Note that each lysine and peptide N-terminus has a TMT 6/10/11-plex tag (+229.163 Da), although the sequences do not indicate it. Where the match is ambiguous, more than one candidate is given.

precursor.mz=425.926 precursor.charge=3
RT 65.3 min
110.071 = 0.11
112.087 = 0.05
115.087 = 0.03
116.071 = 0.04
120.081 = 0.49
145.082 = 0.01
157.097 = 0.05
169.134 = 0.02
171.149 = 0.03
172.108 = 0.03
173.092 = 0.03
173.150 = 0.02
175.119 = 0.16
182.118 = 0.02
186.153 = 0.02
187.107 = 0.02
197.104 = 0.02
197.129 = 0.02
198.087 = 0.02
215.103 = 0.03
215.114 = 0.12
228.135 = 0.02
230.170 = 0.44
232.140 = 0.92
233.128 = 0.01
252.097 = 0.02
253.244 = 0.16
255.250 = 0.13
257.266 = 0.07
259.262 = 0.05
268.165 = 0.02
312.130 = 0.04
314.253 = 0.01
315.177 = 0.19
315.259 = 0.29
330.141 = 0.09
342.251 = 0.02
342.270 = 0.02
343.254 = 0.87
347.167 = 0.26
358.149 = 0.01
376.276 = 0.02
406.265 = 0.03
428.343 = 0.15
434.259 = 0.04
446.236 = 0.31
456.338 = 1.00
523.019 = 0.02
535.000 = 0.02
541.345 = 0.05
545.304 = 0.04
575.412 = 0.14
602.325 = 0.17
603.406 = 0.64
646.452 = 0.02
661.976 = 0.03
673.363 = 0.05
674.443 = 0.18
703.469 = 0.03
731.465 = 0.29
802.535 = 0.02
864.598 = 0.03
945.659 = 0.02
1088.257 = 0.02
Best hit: LLFAGVVDGR 0.50; alternatively LIFAGVVDGR 0.50
The I/L forms fit the peaks equally well.
Neutral mass: 1274.756 Da
Ions assigned for the first candidate: 175.119 y1, 232.140 y2, 347.167 y3, 446.236 y4, 545.304 y5, 602.325 y6, 673.363 y7, 343.254 b1, 456.338 b2, 603.406 b3, 674.443 b4, 731.465 b5, 215.114 y2-NH3, 330.141 y3-NH3, 315.259 a1, 428.343 a2, 575.412 a3, 646.452 a4, 703.469 a5, 157.097 int GV, 187.107 int VD-CO, 215.103 int VD, 228.135 int AGV, 112.087 imm. R-NH3, 120.081 imm. F, 230.170 cleaved tag

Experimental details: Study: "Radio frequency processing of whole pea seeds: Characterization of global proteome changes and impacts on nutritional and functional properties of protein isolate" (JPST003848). Sample from Lathyrus oleraceus subsp. oleraceus. The sample: material: seed protein isolate. The protein sample was treated with trypsin for digestion. What were the spectra measured on? Q Exactive.